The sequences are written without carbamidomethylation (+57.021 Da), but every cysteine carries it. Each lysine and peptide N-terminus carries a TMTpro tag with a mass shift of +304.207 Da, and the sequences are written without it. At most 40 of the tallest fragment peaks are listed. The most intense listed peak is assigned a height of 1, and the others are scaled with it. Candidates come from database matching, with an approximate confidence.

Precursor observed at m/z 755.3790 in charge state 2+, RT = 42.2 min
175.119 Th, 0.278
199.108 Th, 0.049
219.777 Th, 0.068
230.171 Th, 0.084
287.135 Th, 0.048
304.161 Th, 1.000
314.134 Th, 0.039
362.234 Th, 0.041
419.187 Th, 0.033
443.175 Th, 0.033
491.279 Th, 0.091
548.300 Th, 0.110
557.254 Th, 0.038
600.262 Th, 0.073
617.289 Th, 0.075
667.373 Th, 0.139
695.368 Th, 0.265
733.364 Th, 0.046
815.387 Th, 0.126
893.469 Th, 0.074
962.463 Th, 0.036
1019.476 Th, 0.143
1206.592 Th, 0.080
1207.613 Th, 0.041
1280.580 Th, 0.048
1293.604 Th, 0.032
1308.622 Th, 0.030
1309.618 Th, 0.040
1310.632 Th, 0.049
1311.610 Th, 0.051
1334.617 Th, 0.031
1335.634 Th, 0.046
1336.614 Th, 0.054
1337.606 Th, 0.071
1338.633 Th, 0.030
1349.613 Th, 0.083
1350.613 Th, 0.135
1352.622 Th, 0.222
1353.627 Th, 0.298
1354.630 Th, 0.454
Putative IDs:
1) GEGFPTPTDER (prob. 99%)
Elemental formula: C59[13C]7H101N15[15N]2O23
Calculated mass: 1508.7432 Da
Matched intensity: 59%
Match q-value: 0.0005
Measured neutral mass: 1508.743 Da
Residues whose order the peaks leave open: P5-T6, P7-T8
Assigned peaks: y2 = 304.161 | y1 = 175.119 | b4 = 695.368 | y9 = 1019.476 | a4 = 667.373 | y7 = 815.387 | b3 = 548.300 | b2 = 491.279 | b9 = 1206.592 | y5 = 617.289 | b6 = 893.469 | y5-NH3 = 600.262 | PT internal = 199.108 | y2-NH3 = 287.135 | b10 = 1335.634 | b1 = 362.234 | PTD internal = 314.134 | y8 = 962.463 | PTDE internal = 443.175 | y3 = 419.187

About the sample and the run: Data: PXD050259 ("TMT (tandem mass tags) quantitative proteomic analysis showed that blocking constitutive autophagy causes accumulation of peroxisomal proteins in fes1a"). The sample was prepared from Arabidopsis thaliana. Nine-day-old seedlings were lysed in SDT buffer, digested with trypsin by FASP, and 100 µg peptides per sample were TMT-labelled. The pooled peptides were fractionated and analysed by LC-MS/MS on a Q Exactive HF. Sample conditions: material: seedlings; medium: MS solid medium. The peptides come from proteins digested with trypsin. How were the spectra acquired? On Q Exactive HF, using HCD.